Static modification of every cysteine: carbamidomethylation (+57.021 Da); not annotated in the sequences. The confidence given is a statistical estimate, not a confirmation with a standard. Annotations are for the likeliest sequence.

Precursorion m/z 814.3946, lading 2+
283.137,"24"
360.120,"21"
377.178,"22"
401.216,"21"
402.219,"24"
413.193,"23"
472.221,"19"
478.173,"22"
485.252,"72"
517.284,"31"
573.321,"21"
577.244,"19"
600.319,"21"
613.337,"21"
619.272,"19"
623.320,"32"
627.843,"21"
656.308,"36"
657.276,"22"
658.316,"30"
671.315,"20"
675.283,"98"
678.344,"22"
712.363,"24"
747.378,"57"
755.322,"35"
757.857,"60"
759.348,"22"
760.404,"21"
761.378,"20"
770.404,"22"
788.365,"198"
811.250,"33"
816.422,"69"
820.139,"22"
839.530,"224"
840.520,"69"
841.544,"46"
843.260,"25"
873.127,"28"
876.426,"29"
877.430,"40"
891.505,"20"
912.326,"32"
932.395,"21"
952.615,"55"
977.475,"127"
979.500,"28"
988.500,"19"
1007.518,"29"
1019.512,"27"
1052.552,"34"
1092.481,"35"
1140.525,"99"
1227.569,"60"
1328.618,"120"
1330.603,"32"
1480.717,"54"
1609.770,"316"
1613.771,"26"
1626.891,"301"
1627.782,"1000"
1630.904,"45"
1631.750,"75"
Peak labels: 401.216 [b3+], 485.252 [y3+], 747.378 [y5+], 757.857 [y11++], 876.426 [y6+], 977.475 [y7+], 1140.525 [y8+], 1227.569 [y9+], 1328.618 [y10+], 1627.782 [p+]
Possible sequences:
- IWTSYTEYVFYR, secure, 99%
Theoretical neutral mass: 1626.7718 Da
Precursor mass error: +1.7 ppm
Intensity explained: 39%
Source protein: Potassium channel tetramerisation domain containing 12b (Kctd12b, Q8C7J6)
Observed mass: 1626.775 Da
Stretches of unproven order: Y8-V9, F10-R12

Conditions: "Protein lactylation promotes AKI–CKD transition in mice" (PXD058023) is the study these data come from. Organism of origin: Mus musculus. Recorded for this sample: material: kidney. Enzymatic digestion was performed using trypsin. For these measurements the instrument was timsTOF Pro. The peak lists were processed by MaxQuant, which moves fragments of known charge to their 1+ m/z.